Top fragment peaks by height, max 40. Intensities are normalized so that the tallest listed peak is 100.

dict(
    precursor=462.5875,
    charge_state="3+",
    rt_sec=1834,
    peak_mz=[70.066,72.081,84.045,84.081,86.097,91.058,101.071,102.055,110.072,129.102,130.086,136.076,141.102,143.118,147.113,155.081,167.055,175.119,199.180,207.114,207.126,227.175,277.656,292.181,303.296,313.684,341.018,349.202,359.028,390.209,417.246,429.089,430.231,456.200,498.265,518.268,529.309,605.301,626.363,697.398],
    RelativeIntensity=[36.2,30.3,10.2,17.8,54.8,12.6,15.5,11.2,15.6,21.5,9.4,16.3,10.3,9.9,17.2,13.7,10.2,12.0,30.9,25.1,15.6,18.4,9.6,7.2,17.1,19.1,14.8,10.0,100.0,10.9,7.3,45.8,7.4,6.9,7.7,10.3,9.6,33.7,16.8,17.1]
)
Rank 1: SKQPGIAVSQQSR
ID confidence: probable
PTMs: none
Formula: C57H100N20O20
Share of listed intensity explained: 31%
Cleavages seen: 5 of 12
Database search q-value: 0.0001
Precursor neutral mass: 1384.741 Da
Order taken from the database: S1-G5, I6-V8, Q11-S12
Labelled peaks:
70.066 immonium P
72.081 immonium V
84.045 immonium Q-NH3
84.081 immonium K-NH3
86.097 immonium L/I
101.071 immonium Q
175.119 y1
390.209 y3
498.265 b5
518.268 y4
605.301 y5

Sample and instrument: The sample under study is from Mus musculus. Sample details: strain: TSGFP trophoblast stem cell line; material: trophoblast stem cells; genotype: Tbl1x-3xFlag overexpression; treatment: PD0325901; dose: 3 µM; extract: anti-FLAG co-immunoprecipitation of nuclear extract, on-bead digest; method: Q Exactive HF. Proteins were subjected to digestion with trypsin. Fragmentation: HCD.